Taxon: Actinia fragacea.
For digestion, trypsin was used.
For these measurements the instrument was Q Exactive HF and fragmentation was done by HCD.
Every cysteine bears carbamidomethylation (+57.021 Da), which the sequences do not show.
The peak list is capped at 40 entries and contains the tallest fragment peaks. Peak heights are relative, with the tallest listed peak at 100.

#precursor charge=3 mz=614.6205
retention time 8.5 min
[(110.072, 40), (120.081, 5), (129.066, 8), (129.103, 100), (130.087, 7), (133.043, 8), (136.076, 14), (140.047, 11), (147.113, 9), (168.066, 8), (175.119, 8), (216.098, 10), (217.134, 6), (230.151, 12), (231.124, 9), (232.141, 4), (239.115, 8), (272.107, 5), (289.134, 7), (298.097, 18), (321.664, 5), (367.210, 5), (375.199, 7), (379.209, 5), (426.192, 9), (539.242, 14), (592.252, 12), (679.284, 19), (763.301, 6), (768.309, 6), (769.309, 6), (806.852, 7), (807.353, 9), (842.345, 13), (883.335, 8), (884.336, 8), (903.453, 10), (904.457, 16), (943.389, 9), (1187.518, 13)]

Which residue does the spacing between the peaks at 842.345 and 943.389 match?
Peak-to-peak difference 101.044; matches threonine (T), residue mass 101.048.

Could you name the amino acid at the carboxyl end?
Lysine [K].

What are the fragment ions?
y1 +K = 147.113 | y4 +GGN = 375.199 | y6 +GC = 592.252 | y7 +S = 679.284 | y8 +Y = 842.345 | y9 +T = 943.389 | y11 +PF = 1187.518 | y14++ +HCK = 806.852 | b2 +TK = 230.151 | b3 +H = 367.210 | y1-H2O = 129.103 | y1-NH3 = 130.087 | int. KHC = 426.192 | immonium H = 110.072 | immonium F = 120.081 | immonium C(cam) = 133.043 | immonium Y = 136.076 | y14++ isotope = 807.353

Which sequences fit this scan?
TKHCKPFTYSGCGGNK
Conf.: 0.99
Other contenders: n/a